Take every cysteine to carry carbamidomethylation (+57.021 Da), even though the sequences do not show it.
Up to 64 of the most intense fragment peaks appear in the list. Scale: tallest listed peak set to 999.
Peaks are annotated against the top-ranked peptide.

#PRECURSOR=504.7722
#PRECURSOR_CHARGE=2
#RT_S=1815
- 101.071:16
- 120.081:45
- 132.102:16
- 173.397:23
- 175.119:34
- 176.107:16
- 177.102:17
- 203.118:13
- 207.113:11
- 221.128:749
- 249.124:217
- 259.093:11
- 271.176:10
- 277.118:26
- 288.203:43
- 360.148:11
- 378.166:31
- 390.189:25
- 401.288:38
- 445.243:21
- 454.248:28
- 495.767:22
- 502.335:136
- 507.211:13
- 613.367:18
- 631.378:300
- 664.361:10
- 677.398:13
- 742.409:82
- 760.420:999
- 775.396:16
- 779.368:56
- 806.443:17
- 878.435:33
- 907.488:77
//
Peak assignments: y1 175.12, y2 288.20, y3 401.29, y4 502.34, y5 631.38, y6 760.42, y7 907.49, y7 2+ 454.25, b2 249.12, b3 378.17, b4 507.21, y2-NH3 271.18, y5-H2O 613.37, y6-H2O 742.41, y7-H2O 2+ 445.24, a2 221.13, p-H2O 2+ 495.77, internal EE 259.09, internal FE 277.12, immonium F 120.08
Possible peptides:
- TFEETILR (confidence 0.99)
Chemical formula: C45H73N11O15
Theoretical neutral mass: 1007.5288 Da
Cleavages seen: 7 of 7
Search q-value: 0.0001
Protein match: Acetoin:2,6-dichlorophenolindophenol oxidoreductase subunit alpha (acoA1, A0A0D8FWC0)
Location: 18-25
Neutral mass: 1007.530 Da
Order taken from the database: none

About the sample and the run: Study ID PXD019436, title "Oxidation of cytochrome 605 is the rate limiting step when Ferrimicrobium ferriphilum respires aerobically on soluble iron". The sample was sourced from Ferrimicrobium acidiphilum DSM 19497. Sample details: run type: fraction series; strain: DSM 19497; material: cells; fraction: basic reverse phase fraction 06. Peptides were generated by digestion with trypsin. Fragmentation by HCD; spectra measured on Orbitrap Fusion.